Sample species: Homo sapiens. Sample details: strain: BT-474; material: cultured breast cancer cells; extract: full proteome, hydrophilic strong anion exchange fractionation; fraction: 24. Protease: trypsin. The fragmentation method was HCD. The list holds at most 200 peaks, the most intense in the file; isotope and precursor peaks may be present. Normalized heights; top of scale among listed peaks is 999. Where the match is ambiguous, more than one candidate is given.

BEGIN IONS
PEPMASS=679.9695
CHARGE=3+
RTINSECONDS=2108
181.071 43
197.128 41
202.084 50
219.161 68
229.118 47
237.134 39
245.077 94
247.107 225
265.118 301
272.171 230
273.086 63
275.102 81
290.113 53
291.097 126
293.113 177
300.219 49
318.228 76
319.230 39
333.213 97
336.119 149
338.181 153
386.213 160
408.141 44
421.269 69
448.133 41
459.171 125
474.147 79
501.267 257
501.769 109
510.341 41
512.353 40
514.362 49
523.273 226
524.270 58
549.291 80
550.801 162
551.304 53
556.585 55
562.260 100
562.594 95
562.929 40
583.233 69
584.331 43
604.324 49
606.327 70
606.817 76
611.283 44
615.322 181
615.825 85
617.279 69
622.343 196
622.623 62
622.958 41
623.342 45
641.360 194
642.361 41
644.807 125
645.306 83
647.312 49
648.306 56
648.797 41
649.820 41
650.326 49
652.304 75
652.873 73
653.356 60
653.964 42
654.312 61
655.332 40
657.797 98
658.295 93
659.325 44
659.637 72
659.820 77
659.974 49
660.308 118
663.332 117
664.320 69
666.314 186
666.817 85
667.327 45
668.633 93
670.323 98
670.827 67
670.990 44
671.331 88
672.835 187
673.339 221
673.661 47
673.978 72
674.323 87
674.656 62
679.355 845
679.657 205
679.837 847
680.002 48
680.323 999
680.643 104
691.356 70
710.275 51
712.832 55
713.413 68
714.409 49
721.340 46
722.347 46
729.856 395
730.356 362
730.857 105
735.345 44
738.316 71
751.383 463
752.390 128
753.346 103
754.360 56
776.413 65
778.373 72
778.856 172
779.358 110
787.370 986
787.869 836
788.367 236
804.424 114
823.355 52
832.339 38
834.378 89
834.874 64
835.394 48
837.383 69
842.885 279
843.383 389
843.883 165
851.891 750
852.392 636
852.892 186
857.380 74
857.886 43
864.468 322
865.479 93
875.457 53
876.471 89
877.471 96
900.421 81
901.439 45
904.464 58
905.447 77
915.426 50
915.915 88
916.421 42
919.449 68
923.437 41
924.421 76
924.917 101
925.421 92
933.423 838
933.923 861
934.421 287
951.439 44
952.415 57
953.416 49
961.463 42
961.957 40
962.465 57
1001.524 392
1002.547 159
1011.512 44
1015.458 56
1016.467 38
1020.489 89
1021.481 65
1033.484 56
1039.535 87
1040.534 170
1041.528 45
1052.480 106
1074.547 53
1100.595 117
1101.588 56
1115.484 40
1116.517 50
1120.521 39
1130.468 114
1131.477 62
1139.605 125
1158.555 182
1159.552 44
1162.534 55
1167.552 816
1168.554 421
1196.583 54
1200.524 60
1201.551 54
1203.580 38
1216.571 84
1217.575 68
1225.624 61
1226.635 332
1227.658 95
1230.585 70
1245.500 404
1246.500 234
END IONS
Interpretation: (carb)-EYEDNDEVHIEVHNPR [firm]
Modifications: carbamylation on the N-terminus | Theoretical neutral mass: 2036.8824 Da | Error: +2.1 ppm | Protein: Cleavage and polyadenylation specificity factor subunit 3 (CPSF3, Q9UKF6) | Residues: 434-449 | Protein's organism: Homo sapiens | Measured neutral mass: 2036.887 Da | Order not shown by the fragments: P15-R16
Peak assignments: 272.171 [y2 +PR], 386.213 [y3 +N], 523.273 [y4 +H], 622.343 [y5 +V], 751.383 [y6 +E], 864.468 [y7 +I], 1001.524 [y8 +H], 501.267 [y8++], 1100.595 [y9 +V], 550.801 [y9++], 615.322 [y10++ +E], 672.835 [y11++ +D], 729.856 [y12++ +N], 787.370 [y13++ +D], 851.891 [y14++ +E], 933.423 [y15++ +Y], 336.119 [b2 +(carb)-EY], 664.320 [y11-NH3++], 721.340 [y12-NH3++], 778.856 [y13-NH3++], 842.885 [y14-H2O++], 843.383 [y14-NH3++], 924.421 [y15-H2O++], 924.917 [y15-NH3++], 229.118 [internal-EV], 237.134 [internal-VH], 245.077 [internal-ED], 265.118 [internal-YE-CO], 275.102 [internal-YE-H2O], 293.113 [internal-YE], 408.141 [internal-YED], 474.147 [internal-EDND], 501.769 [y8++ M+1], 551.304 [y9++ M+1], 615.825 [y10++ M+1], 623.342 [y5 M+1], 673.339 [y11++ M+1], 730.356 [y12++ M+1], 730.857 [y12++ M+2], 752.390 [y6 M+1], 779.358 [y13-NH3++ M+1], 787.869 [y13++ M+1], 788.367 [y13++ M+2], 843.883 [y14-NH3++ M+1], 852.392 [y14++ M+1], 852.892 [y14++ M+2], 865.479 [y7 M+1], 925.421 [y15-NH3++ M+1], 933.923 [y15++ M+1], 934.421 [y15++ M+2]